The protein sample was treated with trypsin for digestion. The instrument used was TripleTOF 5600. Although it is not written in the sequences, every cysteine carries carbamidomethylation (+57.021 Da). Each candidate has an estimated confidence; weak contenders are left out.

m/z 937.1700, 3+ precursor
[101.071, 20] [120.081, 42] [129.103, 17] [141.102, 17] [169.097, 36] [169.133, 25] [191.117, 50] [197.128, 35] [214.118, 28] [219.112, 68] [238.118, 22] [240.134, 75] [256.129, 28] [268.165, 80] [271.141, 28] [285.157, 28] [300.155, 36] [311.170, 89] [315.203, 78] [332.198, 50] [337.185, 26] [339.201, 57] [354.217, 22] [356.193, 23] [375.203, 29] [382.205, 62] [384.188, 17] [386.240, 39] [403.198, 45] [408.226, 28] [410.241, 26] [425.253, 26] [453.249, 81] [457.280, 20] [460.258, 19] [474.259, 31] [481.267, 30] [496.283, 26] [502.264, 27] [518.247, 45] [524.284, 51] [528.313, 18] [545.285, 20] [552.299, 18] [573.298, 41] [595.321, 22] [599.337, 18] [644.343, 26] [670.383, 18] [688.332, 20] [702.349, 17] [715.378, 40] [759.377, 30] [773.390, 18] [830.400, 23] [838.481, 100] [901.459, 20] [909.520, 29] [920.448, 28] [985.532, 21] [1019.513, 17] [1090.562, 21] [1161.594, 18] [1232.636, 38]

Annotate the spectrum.
315.203 (y3 +PAK), 386.240 (y4 +A), 457.280 (y5 +A), 528.313 (y6 +A), 670.383 (y8 +AA), 838.481 (y10 +PA), 909.520 (y11 +A), 219.112 (b2 +AF), 332.198 (b3 +L), 702.349 (b7), 773.390 (b8 +A), 920.448 (b9 +F), 1019.513 (b10 +V), 1090.562 (b11 +A), 1161.594 (b12 +A), 1232.636 (b13 +A), 129.103 (y1-H2O), 191.117 (a2), 214.118 (internal-AAA), 238.118 (internal-PSA-H2O), 240.134 (internal-AAP), 256.129 (internal-PSA), 268.165 (internal-APV), 285.157 (internal-AAAA), 300.155 (internal-LAD), 311.170 (internal-AAAP), 339.201 (internal-AAPV), 403.198 (internal-PSAF), 410.241 (internal-PVAAA), 453.249 (internal-PAAAAA), 502.264 (internal-PSAFV), 120.081 (imm(F))

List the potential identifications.
- AFLADPSAFVAAAPVAAASTAAPAAAAAAPAK (confidence 99%)

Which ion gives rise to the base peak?
m/z: 838.481 | Ion: y10 | Description: the last 10 residues (PAAAAAAPAK), charge 1+

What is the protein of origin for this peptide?
Large ribosomal subunit protein uL10 (RPLP0, G1SPK4), residues 267 to 298.